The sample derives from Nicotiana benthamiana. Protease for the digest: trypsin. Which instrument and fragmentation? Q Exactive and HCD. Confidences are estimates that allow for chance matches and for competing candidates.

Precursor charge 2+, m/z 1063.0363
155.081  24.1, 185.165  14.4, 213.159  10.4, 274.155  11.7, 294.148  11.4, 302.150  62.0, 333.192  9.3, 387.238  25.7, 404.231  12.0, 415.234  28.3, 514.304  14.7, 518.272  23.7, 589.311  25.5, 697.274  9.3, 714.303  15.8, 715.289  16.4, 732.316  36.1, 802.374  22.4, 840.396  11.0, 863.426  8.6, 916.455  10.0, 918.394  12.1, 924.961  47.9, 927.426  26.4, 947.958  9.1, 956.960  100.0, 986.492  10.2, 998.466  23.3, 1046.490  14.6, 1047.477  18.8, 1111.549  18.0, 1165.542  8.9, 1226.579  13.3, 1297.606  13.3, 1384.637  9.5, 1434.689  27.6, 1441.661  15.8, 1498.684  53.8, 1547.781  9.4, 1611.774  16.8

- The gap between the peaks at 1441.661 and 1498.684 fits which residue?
  A gap of 57.023 fits glycine (G), residue mass 57.021.

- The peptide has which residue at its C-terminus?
  Lysine (K).

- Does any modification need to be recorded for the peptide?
  Yes, the following: oxidation on M20.

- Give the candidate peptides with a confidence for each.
  VLPGFLGGSADLASSNMTLM[Oxidation]K, probability 90% / VLPGFLGGSADLASSNM[Oxidation]TLMK, probability 5%
The fragments leave the site open.

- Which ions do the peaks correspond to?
  int. PG at 155.08, a2 at 185.17, b2 at 213.16, y2 at 294.15, int. PGF at 302.15, int. LPGF at 415.23, b5 at 514.30, y7 at 840.40, y8-CH4SO at 863.43, y19-CH4SO²⁺ at 924.96, y8 at 927.43, y19-H2O²⁺ at 947.96, y19²⁺ at 956.96, y9 at 998.47, y10 at 1111.55, y11 at 1226.58, y12 at 1297.61, y13 at 1384.64, y15-CH4SO at 1434.69, y14 at 1441.66, y15 at 1498.68, y16-CH4SO at 1547.78, y16 at 1611.77

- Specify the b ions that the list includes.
  b2 and b5.

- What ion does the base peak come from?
  What appears at m/z 956.960 is y19²⁺, namely the last 19 residues (PGFLGGSADLASSNMTLMK), charge 2+.

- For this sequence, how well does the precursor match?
  Theoretical m/z 1063.0370; mass error -0.7 ppm.

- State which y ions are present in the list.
  y2, y7, y8, y9, y10, y11, y12, y13, y14, y15, y16 and y19.